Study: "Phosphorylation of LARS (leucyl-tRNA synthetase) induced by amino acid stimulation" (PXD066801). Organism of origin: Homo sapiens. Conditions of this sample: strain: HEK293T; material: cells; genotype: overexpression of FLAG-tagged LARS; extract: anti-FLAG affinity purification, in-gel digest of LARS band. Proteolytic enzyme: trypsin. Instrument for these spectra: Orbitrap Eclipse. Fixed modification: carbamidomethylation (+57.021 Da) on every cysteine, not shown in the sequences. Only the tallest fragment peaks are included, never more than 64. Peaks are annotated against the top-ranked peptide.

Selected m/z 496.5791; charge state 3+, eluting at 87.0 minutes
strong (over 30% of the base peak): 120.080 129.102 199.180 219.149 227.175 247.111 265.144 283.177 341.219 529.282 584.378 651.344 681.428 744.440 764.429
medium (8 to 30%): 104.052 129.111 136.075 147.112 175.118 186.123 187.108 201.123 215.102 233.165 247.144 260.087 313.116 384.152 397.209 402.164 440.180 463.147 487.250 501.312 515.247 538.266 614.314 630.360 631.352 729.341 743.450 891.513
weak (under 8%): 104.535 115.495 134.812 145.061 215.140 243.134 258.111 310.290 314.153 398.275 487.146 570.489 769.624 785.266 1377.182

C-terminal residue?
Methionine (M).

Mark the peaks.
- y2 +PM, 247.111
- y5 +PGK, 529.282
- y5^2+, 265.144
- y9^2+, 487.250
- b2 +SG, 145.061
- b3 +D, 260.087
- b5 +AA, 402.164
- b6 +I, 515.247
- b7 +V, 614.314
- b8 +D, 729.341
- b4-H2O, 313.116
- b5-H2O, 384.152
- int(DAA), 258.111
- int(PGK), 283.177
- Imm-M, 104.052

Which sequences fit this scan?
SGDAAIVDMVPGKPM
P(correct): 99%

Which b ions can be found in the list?
b2, b3, b5, b6, b7 and b8.

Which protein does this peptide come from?
Elongation factor 1-alpha 1 (EEF1A1, P68104), residues 396 to 410; the same sequence is also encoded elsewhere (other genes: 1).